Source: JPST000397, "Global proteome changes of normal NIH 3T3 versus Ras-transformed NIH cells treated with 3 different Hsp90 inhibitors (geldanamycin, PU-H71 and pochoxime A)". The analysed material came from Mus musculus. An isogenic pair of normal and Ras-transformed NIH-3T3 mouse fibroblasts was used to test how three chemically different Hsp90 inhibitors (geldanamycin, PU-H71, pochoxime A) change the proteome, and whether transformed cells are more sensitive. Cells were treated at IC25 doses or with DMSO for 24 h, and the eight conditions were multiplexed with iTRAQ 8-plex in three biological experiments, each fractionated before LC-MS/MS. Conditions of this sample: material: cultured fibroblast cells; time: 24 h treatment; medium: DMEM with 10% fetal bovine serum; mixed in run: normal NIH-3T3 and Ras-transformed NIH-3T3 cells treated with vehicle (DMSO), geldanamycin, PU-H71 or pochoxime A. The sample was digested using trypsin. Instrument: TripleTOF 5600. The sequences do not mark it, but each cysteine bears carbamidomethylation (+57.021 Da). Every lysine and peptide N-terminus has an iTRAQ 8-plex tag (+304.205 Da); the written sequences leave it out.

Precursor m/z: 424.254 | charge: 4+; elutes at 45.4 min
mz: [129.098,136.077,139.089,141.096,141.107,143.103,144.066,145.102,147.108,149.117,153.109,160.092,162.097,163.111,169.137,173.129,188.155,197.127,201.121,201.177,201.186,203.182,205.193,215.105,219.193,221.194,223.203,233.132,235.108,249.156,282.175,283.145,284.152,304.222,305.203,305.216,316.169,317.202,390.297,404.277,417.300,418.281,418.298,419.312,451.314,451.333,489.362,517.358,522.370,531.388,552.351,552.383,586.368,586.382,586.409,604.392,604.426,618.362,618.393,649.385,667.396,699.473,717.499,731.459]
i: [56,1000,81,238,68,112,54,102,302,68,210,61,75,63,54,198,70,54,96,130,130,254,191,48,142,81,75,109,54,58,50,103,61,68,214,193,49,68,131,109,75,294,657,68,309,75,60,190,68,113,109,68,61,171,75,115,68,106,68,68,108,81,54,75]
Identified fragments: y1 +K = 451.314; y2 +T = 552.351; y3 +D = 667.396; b1 +L = 418.298; b2 +V = 517.358; b3 +S = 604.392; y3-H2O = 649.385; b3-H2O = 586.382; b4-H2O = 699.473; a1 = 390.297; a2 = 489.362; Imm-Y = 136.077
First choice: LVSLYFDTK (0.95)
Chemical formula: C66[13C]14H128N16[15N]2O21; Monoisotopic mass: 1692.9912 Da; Explained intensity: 36%; Cleavages seen: 6 of 8; Protein: 26S proteasome non-ATPase regulatory subunit 11 (Psmd11, Q8BG32); Protein's organism: Mus musculus; Observed mass: 1692.987 Da; Residues the ladder does not order: L4-F6